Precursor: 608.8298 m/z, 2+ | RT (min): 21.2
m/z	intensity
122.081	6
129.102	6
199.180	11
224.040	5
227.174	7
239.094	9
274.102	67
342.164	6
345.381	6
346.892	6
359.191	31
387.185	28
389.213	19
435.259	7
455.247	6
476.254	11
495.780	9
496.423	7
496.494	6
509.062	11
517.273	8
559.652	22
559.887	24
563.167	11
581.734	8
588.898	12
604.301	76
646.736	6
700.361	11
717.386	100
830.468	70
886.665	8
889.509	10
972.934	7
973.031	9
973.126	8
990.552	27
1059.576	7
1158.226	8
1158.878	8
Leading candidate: TGDILLSQNQK (firm)
PTMs: none; Monoisotopic mass: 1215.6459 Da; Mass error: -0.7 ppm; Share of listed intensity explained: 62%; Bond coverage: 6 of 10; From protein: Uncharacterized protein (SS50377_12200, V6M3E1); Precursor neutral mass: 1215.645 Da; Residues whose order the peaks leave open: T1-D3, N9-K11
Explained peaks:
389.213: y3 +NQK
517.273: y4 +Q
604.301: y5 +S
717.386: y6 +L
830.468: y7 +L
274.102: b3 +TGD
387.185: b4 +I
129.102: y1-H2O
700.361: y6-NH3
359.191: a4
199.180: internal IL-CO
227.174: internal IL

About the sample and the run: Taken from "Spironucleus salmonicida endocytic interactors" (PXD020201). The origin of the sample is Spironucleus salmonicida. Conditions of this sample: extract: native anti-HA co-immunoprecipitation eluate. Enzymatic digestion was performed using trypsin. Mass spectrometer used: Orbitrap Fusion Lumos.